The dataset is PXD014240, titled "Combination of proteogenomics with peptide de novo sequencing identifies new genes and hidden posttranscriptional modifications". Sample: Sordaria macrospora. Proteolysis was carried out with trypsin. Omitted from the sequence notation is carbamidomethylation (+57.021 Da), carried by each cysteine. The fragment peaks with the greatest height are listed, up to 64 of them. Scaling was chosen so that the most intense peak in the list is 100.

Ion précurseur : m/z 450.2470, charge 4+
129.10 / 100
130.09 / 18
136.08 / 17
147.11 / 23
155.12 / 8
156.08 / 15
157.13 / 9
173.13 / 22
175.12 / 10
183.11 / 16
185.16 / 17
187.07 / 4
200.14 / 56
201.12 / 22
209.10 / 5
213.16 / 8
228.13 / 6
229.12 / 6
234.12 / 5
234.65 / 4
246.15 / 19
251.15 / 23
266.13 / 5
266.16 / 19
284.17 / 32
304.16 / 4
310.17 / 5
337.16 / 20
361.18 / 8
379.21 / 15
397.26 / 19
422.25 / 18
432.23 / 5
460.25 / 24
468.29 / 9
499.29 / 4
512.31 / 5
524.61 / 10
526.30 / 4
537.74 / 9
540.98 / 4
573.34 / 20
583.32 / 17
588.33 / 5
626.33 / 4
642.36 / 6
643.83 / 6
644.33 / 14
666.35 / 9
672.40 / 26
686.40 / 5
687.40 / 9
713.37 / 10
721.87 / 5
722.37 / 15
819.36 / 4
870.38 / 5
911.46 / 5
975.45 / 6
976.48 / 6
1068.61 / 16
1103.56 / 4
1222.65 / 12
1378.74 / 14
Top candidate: NLKGVTIRDAM[Oxidation]DAIHK
ID confidence: 0.99
Mods: oxidation on M11
Molecular formula: C76H132N24O24S
Calculated mass: 1796.9567 Da
Explained intensity: 43%
Protein match: Uncharacterized protein (SMACR_00711, A0A8S8ZSX0)
Protein positions: 105-120
Species: Sordaria macrospora
Measured neutral mass: 1796.959 Da
Annotation: 147.11 is y1+ | 284.17 is y2+ | 397.26 is y3+ | 468.29 is y4+ | 234.65 is y4++ | 583.32 is y5+ | 643.83 is y11++ | 721.87 is y13++ | 228.13 is b2+ | 512.31 is b5+ | 499.29 is b9++ | 1068.61 is b10+ | 129.10 is y1-H2O+ | 130.09 is y1-NH3+ | 266.16 is y2-H2O+ | 1222.65 is y11-CH4SO+ | 1378.74 is y13-CH4SO+ | 526.30 is b10-NH3++ | 200.14 is a2+